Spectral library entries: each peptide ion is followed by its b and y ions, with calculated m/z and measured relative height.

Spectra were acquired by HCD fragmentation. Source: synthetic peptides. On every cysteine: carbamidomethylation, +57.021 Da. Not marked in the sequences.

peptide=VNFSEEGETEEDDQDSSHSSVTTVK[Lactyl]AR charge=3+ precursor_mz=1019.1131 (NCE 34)
175.119  411 "y1"
214.119  958 "b2"
246.156  176 "y2"
446.272  415 "y3"
723.863  207 "y13^2+"
747.436  373 "y6"
845.406  337 "y15^2+"
933.536  485 "y8"
967.440  306 "y17^2+"
1020.568  999 "y9"
1082.485  255 "y19^2+"
1157.627  325 "y10"
1175.517  628 "y21^2+"
1240.039  271 "y22^2+"
1331.691  463 "y12"
1446.718  267 "y13"

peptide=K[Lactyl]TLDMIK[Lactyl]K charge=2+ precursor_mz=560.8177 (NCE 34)
147.113  272 "y1"
302.171  313 "b2"
347.229  999 "y2"
415.255  110 "b3"
460.313  211 "y3"
530.282  147 "b4"
591.353  297 "y4"
661.323  68 "b5"
706.380  407 "y5"
774.407  52 "b6"
819.464  818 "y6"
920.512  597 "y7"

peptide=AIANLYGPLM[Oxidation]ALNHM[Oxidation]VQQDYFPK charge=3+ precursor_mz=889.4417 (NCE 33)
147.113  262 "y1"
185.128  502 "b2"
244.166  999 "y2"
256.166  249 "b3"
370.208  235 "b4"
391.234  298 "y3"
483.293  160 "b5"
554.297  194 "y4"

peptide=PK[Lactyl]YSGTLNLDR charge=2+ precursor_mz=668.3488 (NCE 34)
175.119  287 "y1"
290.146  22 "y2"
298.176  430 "b2"
403.230  17 "y3"
461.239  82 "b3"
517.273  36 "y4"
548.271  13 "b4"
619.822  15 "y10^2+"
630.357  46 "y5"
731.405  40 "y6"
788.426  156 "y7"
819.425  14 "b7"
875.458  477 "y8"
933.468  7 "b8"
1038.521  999 "y9"
1161.579  20 "b10"
1238.638  242 "y10"